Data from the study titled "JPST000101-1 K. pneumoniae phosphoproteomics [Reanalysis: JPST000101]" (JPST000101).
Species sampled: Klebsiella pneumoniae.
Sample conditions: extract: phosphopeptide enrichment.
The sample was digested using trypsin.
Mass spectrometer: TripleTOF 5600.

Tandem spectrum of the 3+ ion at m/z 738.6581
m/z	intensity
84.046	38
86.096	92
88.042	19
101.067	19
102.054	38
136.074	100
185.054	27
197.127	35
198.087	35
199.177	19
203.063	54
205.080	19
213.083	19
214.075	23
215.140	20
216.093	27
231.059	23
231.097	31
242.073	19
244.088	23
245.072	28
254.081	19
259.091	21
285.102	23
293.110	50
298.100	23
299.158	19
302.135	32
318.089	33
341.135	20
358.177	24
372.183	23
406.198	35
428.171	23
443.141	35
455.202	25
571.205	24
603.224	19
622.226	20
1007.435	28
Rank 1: AAQSDEELYEIITEAGSSDDA
Probability correct: 60%
Other possibilities: none of these (confidence 40%)
Annotated peaks: imm L/I = 86.10; imm E = 102.05; imm Y = 136.07; y2 = 205.08; int TEA = 302.14; b4 = 358.18; int ELY = 406.20; y7 = 622.23; b9 = 1007.44